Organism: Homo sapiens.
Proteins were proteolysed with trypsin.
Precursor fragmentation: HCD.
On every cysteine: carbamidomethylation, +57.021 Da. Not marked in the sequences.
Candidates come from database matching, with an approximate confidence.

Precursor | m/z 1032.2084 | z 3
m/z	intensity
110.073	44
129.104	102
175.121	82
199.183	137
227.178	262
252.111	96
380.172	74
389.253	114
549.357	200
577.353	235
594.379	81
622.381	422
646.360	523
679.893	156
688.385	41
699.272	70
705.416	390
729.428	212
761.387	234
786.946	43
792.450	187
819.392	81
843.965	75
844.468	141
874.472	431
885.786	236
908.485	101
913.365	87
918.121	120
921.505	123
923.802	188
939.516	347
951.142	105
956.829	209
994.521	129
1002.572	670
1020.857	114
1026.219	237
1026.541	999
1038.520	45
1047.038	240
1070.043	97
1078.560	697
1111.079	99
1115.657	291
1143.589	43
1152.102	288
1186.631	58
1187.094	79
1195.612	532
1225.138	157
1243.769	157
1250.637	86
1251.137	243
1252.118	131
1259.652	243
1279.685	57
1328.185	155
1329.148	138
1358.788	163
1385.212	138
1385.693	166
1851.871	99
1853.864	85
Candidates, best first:
1. ILVNHQSFPNEENDVDKIKLDQETLR [almost certain, 99%]
Mass error: +9.8 ppm; Share of listed intensity explained: 81%; Bond coverage: 20 of 25
Annotation: {"110.073": "imm(H)", "175.121": "y1", "199.183": "a2", "227.178": "b2", "252.111": "int NH", "380.172": "int NHQ", "389.253": "y3", "549.357": "a5", "577.353": "b5", "622.381": "y10(2+)", "646.360": "y5", "679.893": "y11(2+)", "688.385": "b6-17", "699.272": "int PNEEND", "705.416": "b6", "729.428": "y12(2+)", "761.387": "y6", "786.946": "y13(2+)", "792.450": "b7", "819.392": "b14(2+)", "843.965": "y14(2+)", "844.468": "y14(2+) M+1", "874.472": "y7", "908.485": "y15(2+)", "921.505": "b8-18", "923.802": "y23(3+)", "939.516": "b8", "994.521": "y25(3+)", "1002.572": "y8", "1026.541": "p-17(3+)", "1038.520": "b18-17(2+)", "1047.038": "b18(2+)", "1070.043": "y18-17(2+)", "1078.560": "y18(2+)", "1111.079": "b19(2+)", "1115.657": "y9", "1143.589": "y19-17(2+)", "1152.102": "y19(2+)", "1187.094": "y20-17(2+)", "1195.612": "y20(2+)", "1225.138": "b21(2+)", "1250.637": "y21-18(2+)", "1251.137": "y21-17(2+)", "1259.652": "y21(2+)", "1358.788": "y11", "1851.871": "b16"}